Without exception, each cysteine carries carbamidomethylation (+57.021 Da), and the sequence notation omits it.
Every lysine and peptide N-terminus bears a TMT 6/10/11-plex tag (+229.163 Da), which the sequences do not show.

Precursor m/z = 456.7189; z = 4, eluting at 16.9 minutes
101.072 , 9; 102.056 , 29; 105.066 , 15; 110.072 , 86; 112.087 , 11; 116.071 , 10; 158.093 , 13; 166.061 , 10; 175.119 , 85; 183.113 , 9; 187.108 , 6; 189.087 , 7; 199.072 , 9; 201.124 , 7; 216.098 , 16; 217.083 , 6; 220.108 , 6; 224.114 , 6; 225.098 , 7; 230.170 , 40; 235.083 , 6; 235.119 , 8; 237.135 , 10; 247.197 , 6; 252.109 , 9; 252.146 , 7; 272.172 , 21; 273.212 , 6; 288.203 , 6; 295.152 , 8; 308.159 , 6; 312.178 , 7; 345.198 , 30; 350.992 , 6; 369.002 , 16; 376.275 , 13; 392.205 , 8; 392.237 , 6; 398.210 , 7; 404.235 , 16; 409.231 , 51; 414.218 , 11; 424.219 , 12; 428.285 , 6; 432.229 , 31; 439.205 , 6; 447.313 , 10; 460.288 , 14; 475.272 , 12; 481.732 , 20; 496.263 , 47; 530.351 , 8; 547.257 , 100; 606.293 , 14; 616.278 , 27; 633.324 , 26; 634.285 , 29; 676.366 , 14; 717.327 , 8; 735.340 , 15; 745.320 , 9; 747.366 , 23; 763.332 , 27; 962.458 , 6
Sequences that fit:
* DSDSEVSQNHSPHR 99%
Modifications: only the fixed ones
Monoisotopic mass: 1822.8397 Da
Precursor mass error: +3.7 ppm
Share of listed intensity explained: 77%
Source protein: Tyrosine-protein phosphatase non-receptor type 3 (Ptpn3, A2ALK8)
Position in protein: 424-437
Species: Mus musculus
Observed mass: 1822.846 Da
Order taken from the database: S7-Q8
Peaks accounted for:
b3 547.257
H immonium 110.072
y1 175.119
y3 409.231
y4 496.263
intact tag 230.170
b2 432.229
b1 345.198
b4 634.285
E immonium 102.056
b4-18 616.278
b5 763.332
y5 633.324
y6 747.366
y8^2 481.732
int(SQ) 216.098
a2 404.235
a5 735.340
a4 606.293
y1-17 158.093
b2-18 414.218
R-17 immonium 112.087
int(SE-18) 199.072
Q immonium 101.072
b5-18 745.320
int(NH) 252.109
y2-17 295.152
y3-17 392.205
int(PH) 235.119
y2 312.178
int(HS) 225.098
int(SE-28) 189.087
int(SE) 217.083
int(VS) 187.108
y5-18^2 308.159
y8 962.458
int(NH-28) 224.114

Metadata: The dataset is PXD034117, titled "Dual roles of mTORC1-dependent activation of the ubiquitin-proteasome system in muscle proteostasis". The sample was sourced from Mus musculus. Sample conditions: material: skeletal muscle. Digested with trypsin. Acquisition instrument: Q Exactive HF.